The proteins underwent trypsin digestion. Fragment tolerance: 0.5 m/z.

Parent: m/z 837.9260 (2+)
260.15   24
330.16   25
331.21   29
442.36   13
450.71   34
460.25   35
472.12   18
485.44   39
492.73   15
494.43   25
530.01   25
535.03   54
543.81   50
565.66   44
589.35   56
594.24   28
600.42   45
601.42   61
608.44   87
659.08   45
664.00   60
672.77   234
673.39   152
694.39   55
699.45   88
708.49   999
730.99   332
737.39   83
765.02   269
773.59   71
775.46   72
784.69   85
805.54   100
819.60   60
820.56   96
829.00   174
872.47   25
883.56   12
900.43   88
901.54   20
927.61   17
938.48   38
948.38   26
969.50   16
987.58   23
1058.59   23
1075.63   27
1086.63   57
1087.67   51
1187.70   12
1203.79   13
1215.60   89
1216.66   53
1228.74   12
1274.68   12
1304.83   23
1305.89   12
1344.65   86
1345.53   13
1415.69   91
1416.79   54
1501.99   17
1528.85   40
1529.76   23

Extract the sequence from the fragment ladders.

Precursor m/z 837.9260 at 2+ works out to 1673.837 Da neutral mass.

y series | from C-terminus | start H2O + H+ (19.018):
y2 260.15: +241.13 = a mass that would fit K/Q + L/I
y3 331.21: +71.06 = A
y4 460.25: +129.04 = E
y5 589.35: +129.10 = E
y? 775.46: +186.11 = a mass that would fit W, or A + D, or E + G, or S + V
y? 938.48: +163.02 = Y
y? 1075.63: +137.15 = H
From the last y ion to the intact peptide (MH+): 599.21 = a stretch of undetermined residues

b ladder (N-terminus first), start = proton (1.007):
b? 600.42: +599.41 = a stretch of undetermined residues
b? 737.39: +136.97 = H
b? 900.43: +163.04 = Y
b? 987.58: +87.15 = S
b? 1086.63: +99.05 = V
b? 1215.60: +128.97 = E
b? 1344.65: +129.05 = E
b? 1415.69: +71.04 = A
b? 1528.85: +113.16 = L/I
The last b ion falls 127.98 short of MH+ minus water, which corresponds to K/Q

These singly charged ions give only part of the sequence: <gap 599.41>HYSVEEAL(K/Q). Each L may be isoleucine.

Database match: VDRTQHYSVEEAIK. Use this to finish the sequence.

599.41: VDRTQ, 599.303 by calculation
The whole peptide comes to 1673.837 Da, against 1673.837 measured.

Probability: 99%
What each peak is:
260.15	y2
331.21	y3
460.25	y4
589.35	y5
775.46	y7
938.48	y8
1075.63	y9
730.99	y12²⁺
600.42	b5
737.39	b6
900.43	b7
450.71	b7²⁺
987.58	b8
1086.63	b9
543.81	b9²⁺
1215.60	b10
608.44	b10²⁺
1344.65	b11
672.77	b11²⁺
1415.69	b12
708.49	b12²⁺
1528.85	b13
765.02	b13²⁺
969.50	b8-H2O
699.45	b12-H2O²⁺
872.47	a7
829.00	precursor-H2O²⁺
901.54	b7+i
1216.66	b10+i
1345.53	b11+i
1416.79	b12+i
1529.76	b13+i